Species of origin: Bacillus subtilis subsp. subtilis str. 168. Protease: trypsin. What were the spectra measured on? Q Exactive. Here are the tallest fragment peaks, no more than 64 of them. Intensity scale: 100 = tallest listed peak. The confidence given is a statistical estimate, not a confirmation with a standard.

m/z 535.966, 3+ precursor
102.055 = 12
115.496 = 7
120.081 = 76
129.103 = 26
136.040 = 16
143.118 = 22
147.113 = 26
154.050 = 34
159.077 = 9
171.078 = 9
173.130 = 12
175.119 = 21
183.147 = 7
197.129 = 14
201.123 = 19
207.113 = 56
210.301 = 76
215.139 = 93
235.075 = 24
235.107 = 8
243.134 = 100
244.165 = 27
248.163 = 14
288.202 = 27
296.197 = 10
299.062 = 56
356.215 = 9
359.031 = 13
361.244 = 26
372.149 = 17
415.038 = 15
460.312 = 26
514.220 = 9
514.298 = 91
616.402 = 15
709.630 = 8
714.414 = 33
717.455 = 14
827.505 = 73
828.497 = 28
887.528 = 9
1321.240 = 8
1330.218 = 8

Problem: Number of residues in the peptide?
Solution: 15 residues in total.

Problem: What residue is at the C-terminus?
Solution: Lysine, symbol K.

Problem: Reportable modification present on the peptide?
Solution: Negative.

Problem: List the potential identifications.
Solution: SFNEQLGLTGVVLTK
Confidence: very strong, 99%

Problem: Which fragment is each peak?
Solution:
- y1, 147.113
- y2, 248.163
- y3, 361.244
- y4, 460.312
- y6, 616.402
- y7, 717.455
- b2, 235.107
- y1-18, 129.103
- a2, 207.113
- internal NEQ, 372.149
- immonium E, 102.055
- immonium F, 120.081

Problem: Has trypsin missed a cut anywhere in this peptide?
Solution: Missed sites: 0.

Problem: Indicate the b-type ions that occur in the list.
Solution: b2.